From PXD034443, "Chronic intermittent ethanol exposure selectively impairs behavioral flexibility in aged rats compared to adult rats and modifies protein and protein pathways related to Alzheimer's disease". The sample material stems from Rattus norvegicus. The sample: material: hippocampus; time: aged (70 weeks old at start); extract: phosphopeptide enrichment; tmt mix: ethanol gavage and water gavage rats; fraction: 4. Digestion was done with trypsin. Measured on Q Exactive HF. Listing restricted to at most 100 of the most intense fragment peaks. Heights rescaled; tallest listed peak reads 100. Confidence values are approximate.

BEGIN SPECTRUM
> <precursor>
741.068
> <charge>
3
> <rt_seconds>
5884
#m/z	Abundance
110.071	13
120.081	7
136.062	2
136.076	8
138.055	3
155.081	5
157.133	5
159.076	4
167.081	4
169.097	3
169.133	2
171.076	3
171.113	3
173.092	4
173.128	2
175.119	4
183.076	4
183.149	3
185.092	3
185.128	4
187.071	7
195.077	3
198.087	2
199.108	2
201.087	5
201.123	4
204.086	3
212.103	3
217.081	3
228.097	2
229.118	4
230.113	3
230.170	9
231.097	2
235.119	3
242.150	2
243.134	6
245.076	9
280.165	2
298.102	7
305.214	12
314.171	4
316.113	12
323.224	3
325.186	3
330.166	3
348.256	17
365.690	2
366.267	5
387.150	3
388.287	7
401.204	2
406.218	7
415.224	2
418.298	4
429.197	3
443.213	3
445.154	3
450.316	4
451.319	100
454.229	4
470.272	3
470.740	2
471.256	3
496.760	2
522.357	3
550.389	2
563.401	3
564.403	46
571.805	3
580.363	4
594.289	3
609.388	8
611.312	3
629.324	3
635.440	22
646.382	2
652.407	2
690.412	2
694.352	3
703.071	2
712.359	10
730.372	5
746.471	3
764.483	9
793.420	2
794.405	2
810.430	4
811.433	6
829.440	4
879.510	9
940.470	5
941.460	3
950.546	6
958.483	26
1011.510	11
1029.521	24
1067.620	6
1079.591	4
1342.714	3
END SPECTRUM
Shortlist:
#1 QTLQSATVEAIEADEAIK(+304.21) | 99%
Intensity explained: 68%
Cleavages seen: 14 of 17
Source protein: Protein phosphatase 3 catalytic subunit alpha (Ppp3ca, P63329)
Residues: 442-459
Annotated peaks: {"AT-H2O internal": 155.081, "AI-CO internal": 157.133, "SA internal": 159.076, "AT internal": 173.092, "TV-CO internal": 173.128, "EA-H2O internal": 183.076, "AI internal": 185.128, "AD internal": 187.071, "EA internal": 201.087, "TV internal": 201.123, "b2-H2O": 212.103, "DE-CO internal": 217.081, "VE internal": 229.118, "b2": 230.113, "LQ internal": 242.150, "IE internal": 243.134, "DE internal": 245.076, "EAD-H2O internal": 298.102, "whole tag": 305.214, "EAI internal": 314.171, "EAD internal": 316.113, "b3-H2O": 325.186, "TVE internal": 330.166, "ADEA internal": 387.150, "ATVE internal": 401.204, "IEAD internal": 429.197, "EAIE internal": 443.213, "EADE internal": 445.154, "y1": 451.319, "b4-NH3": 454.229, "b4": 471.256, "y2": 564.403, "b6-H2O": 611.312, "b6": 629.324, "y3": 635.440, "b7-H2O": 712.359, "b7": 730.372, "y4-H2O": 746.471, "y4": 764.483, "b8-H2O": 811.433, "b8": 829.440, "y5": 879.510, "b9-H2O": 940.470, "b9-NH3": 941.460, "y6": 950.546, "b9": 958.483, "b10-H2O": 1011.510, "b10": 1029.521, "y7": 1079.591}